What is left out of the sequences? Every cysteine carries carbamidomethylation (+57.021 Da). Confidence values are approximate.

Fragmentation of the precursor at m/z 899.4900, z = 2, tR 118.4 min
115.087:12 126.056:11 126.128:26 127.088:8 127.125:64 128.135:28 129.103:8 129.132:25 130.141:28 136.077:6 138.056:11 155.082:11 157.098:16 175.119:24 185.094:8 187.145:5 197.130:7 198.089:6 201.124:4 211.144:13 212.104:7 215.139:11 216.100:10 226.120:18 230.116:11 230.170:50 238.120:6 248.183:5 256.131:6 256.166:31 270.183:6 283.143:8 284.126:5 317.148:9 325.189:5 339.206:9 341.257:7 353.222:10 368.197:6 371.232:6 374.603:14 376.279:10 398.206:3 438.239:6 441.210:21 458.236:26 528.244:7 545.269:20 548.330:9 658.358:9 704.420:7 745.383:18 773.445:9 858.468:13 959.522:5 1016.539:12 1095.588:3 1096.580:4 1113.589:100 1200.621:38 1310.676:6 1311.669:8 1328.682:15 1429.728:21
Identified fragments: y1 = 175.119, y4 = 458.236, y5 = 545.269, y6 = 658.358, y7 = 745.383, y8 = 858.468, y9 = 959.522, y10 = 1016.539, y11 = 1113.589, y12 = 1200.621, y13 = 1328.682, y14 = 1429.728, b1 = 157.098, b2 = 256.166, y4-NH3 = 441.210, y5-NH3 = 528.244, y11-H2O = 1095.588, y13-H2O = 1310.676, a1 = 129.103, a3 = 341.257, int PG-CO = 127.088, int PG = 155.082, int SP = 185.094, int LT-CO = 187.145, int LT-H2O = 197.130, int QS-H2O = 198.089, int LS = 201.124, int TQ-H2O = 212.104, int LT = 215.139, int QS = 216.100, int TQ = 230.116, int PGT-H2O = 238.120, int PGT = 256.131, int PGE = 284.126, int TQS = 317.148, y13-H2O isotope = 1311.669
Assignment: [Carbamyl]-IVLTQSPGTLSLSPGER - very high, 99%
PTMs: carbamylation on the N-terminus; Elemental formula: C77H132N22O27; Precursor mass error: +1.2 ppm; Intensity explained: 56%; Protein: Immunoglobulin kappa variable 3-20 (IGKV3-20, P01619); Residues: 22-38; Precursor neutral mass: 1796.965 Da

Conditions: Sample from Homo sapiens. Sample conditions: material: induced sputum supernatant. Which fragmentation method? HCD.